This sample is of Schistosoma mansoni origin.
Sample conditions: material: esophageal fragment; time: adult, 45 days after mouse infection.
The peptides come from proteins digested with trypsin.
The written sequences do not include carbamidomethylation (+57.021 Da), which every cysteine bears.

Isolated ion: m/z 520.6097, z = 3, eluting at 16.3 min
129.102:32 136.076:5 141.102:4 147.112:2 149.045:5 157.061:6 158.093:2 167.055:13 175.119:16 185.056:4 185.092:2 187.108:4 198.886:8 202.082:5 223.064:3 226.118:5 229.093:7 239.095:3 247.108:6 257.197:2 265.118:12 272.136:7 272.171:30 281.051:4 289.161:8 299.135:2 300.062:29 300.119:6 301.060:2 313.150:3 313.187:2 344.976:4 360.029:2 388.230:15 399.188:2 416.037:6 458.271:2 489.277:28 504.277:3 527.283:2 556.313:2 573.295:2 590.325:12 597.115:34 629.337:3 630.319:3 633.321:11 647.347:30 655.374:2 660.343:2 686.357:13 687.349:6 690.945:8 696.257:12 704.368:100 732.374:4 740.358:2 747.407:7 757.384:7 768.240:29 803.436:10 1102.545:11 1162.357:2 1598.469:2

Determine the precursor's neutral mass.
First m/z − 1.00728, then × 3: 1558.807 Da.

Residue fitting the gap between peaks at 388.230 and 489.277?
A difference of 101.047 is observed; it matches threonine (T), residue mass 101.048.

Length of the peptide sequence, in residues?
It has 15 residues.

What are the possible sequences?
SNKKPSDVGGTTVNR
Confidence: confident

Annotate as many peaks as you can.
158.093 y(1)-NH3
175.119 y(1)
185.056 b(2)-NH3
185.092 int. PS
202.082 b(2)
257.197 int. KK
272.136 y(2)-NH3
289.161 y(2)
300.119 int. PSD
313.150 b(3)-NH3
313.187 int. KPS
388.230 y(3)
399.188 int. PSDV
458.271 b(4)
489.277 y(4)
573.295 y(5)-NH3
590.325 y(5)
629.337 y(6)-H2O
630.319 y(6)-NH3
647.347 y(6)
686.357 y(7)-H2O
704.368 y(7)
740.358 b(7)-NH3
757.384 b(7)
803.436 y(8)
1102.545 y(11)